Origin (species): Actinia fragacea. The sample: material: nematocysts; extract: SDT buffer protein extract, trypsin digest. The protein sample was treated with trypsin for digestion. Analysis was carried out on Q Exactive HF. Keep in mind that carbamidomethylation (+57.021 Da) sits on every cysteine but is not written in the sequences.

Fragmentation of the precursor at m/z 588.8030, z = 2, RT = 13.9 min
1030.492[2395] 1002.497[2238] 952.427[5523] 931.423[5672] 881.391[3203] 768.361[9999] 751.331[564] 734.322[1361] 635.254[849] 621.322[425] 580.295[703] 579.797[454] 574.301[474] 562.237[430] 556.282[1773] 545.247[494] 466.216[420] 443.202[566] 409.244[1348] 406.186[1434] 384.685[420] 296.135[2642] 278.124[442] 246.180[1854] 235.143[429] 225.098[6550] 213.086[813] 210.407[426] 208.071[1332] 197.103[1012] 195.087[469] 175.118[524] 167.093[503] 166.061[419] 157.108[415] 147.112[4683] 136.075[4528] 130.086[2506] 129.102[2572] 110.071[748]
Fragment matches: [(147.11, "y1 +K"), (246.18, "y2 +V"), (409.24, "y3 +Y"), (621.32, "y5 +PD"), (556.28, "b6"), (768.36, "b8 +PD"), (384.69, "b8++"), (931.42, "b9 +Y"), (466.22, "b9++"), (1030.49, "b10 +V"), (129.10, "y1-H2O"), (130.09, "y1-NH3"), (751.33, "b8-NH3"), (1002.50, "a10"), (579.80, "p-H2O++"), (580.30, "p-NH3++"), (213.09, "int. PD"), (136.08, "immonium Y")]
Likeliest peptide: RPGSSAPDYVK, fairly high
Formula: C51H81N15O17
Calculated monoisotopic mass: 1175.5935 Da
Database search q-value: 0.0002
Observed mass: 1175.591 Da